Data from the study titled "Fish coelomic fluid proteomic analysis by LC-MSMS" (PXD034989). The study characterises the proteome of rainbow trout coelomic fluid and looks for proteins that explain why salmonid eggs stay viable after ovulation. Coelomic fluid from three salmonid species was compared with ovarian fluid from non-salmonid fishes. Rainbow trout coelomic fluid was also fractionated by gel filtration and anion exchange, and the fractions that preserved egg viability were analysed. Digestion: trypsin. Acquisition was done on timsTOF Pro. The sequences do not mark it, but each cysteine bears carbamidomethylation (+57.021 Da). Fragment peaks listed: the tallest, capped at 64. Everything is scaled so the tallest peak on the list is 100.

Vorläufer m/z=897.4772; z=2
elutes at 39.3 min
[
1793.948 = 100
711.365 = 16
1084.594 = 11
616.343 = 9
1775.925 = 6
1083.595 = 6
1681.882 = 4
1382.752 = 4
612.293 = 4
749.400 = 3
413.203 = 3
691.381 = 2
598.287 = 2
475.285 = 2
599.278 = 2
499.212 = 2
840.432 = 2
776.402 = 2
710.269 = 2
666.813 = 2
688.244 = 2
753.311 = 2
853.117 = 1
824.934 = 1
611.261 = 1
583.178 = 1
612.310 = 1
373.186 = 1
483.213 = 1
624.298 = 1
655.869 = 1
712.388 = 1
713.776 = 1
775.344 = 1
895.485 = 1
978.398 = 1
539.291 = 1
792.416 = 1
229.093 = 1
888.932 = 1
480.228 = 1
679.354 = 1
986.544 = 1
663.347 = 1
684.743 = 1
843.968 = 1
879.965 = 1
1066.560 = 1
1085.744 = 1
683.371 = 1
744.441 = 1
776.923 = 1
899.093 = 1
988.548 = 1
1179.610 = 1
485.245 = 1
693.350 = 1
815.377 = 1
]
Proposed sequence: LPSDAQVPNQKPQFPK - 55%; PLSDAQVPNQKPQFPK - 45%
The fragments do not clearly separate these candidates.
Observed mass: 1792.940 Da
Labelled peaks under the best match: 616.343 y5, 744.441 y6, 986.544 y8, 1083.595 y9, 655.869 y11²⁺, 691.381 y12²⁺, 792.416 y14²⁺, 413.203 b4, 612.293 b6, 711.365 b7, 1066.560 y9-NH3, 693.350 b7-H2O, 683.371 a7, 1793.948 parent, 373.186 int PQF, 499.212 int PSDAQ, 598.287 int PSDAQV